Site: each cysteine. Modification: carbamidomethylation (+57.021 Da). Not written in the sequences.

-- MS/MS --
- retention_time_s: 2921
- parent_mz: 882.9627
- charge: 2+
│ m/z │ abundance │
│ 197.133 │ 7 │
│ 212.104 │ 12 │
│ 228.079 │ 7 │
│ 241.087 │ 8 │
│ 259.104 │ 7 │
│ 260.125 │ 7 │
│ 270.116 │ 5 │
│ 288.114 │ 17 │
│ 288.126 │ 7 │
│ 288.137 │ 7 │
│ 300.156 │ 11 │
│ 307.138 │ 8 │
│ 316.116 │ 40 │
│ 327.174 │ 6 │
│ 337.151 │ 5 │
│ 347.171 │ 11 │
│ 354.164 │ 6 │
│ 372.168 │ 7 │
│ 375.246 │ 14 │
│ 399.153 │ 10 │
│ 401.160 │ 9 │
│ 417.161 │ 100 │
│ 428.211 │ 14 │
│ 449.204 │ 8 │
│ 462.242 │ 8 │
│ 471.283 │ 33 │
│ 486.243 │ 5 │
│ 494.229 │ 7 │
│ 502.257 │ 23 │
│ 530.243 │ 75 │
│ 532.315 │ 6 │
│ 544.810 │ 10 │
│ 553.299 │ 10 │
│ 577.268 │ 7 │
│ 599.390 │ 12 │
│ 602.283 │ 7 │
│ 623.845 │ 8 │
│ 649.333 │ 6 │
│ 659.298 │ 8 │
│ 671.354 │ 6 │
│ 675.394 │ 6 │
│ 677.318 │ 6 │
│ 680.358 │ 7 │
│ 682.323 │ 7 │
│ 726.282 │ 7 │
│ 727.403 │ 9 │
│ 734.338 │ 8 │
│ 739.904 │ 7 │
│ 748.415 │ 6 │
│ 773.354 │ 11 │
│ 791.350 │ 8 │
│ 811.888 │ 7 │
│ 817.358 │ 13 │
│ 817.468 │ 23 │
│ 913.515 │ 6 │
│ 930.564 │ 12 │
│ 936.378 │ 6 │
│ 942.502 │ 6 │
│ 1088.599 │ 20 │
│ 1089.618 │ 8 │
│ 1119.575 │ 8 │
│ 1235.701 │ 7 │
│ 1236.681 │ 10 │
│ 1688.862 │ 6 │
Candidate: TGEEIFGTISMK[+14.0157]PNVK - long shot, 35%
Observed mass: 1763.911 Da
Fragment matches:
- internal PN, 212.104
- a3, 260.125
- b3, 288.114
- internal GEE, 316.116
- b4-H2O, 399.153
- b4, 417.161
- b5, 530.243
- y10^2, 544.810
- y5, 599.390
- b6-H2O, 659.298
- b6, 677.318
- b7, 734.338
- b8-H2O, 817.358
- y7, 817.468
- y8-NH3, 913.515
- y10, 1088.599
- y11, 1235.701

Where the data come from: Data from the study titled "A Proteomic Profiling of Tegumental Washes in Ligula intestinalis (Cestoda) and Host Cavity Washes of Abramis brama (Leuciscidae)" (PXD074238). Sample conditions: extract: PBS wash with protease inhibitors. The digest was prepared with trypsin. For these measurements the instrument was timsTOF Pro.